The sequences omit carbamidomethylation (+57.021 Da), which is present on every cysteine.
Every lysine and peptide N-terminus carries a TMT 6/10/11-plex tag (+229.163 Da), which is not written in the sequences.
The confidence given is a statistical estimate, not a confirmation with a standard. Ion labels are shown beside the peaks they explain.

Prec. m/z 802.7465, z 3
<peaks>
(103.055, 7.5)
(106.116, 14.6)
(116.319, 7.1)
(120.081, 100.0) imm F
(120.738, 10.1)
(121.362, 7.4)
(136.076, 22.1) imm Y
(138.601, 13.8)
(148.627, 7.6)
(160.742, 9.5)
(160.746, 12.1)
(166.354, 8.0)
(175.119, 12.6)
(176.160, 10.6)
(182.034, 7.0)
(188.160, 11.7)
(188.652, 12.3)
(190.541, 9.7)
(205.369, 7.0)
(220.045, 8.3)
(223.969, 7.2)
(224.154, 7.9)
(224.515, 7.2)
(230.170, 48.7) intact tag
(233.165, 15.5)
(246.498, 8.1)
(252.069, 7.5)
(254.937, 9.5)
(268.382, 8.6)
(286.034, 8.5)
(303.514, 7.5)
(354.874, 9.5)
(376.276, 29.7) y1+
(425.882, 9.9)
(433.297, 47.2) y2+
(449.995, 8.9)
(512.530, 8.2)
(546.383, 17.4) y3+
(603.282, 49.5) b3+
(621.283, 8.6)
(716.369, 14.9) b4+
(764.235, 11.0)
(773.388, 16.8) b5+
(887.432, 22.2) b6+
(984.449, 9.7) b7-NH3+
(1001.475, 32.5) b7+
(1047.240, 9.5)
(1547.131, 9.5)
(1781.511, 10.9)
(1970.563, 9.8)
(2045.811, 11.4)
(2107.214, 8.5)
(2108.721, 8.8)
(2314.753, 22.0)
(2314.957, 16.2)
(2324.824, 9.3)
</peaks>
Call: EEDLGNNFFLDSSYLGK (0.99)
Mods: only the fixed ones
Chemical formula: C103[13C]8H166N22[15N]2O35
Calculated monoisotopic mass: 2405.2157 Da
Matched intensity: 48%
Order taken from the database: E1-D3, F8-Y14

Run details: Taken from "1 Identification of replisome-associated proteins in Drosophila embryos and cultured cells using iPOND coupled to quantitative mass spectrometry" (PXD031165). Sample: Drosophila melanogaster. Sample conditions: material: whole embryos; time: 3-5 h after egg laying (post-MZT); extract: iPOND streptavidin pull-down of EdU-labelled nascent chromatin; multiplexed conditions: EdU pulse and thymidine chase replicates. The peptides come from proteins digested with trypsin. The fragmentation method was HCD.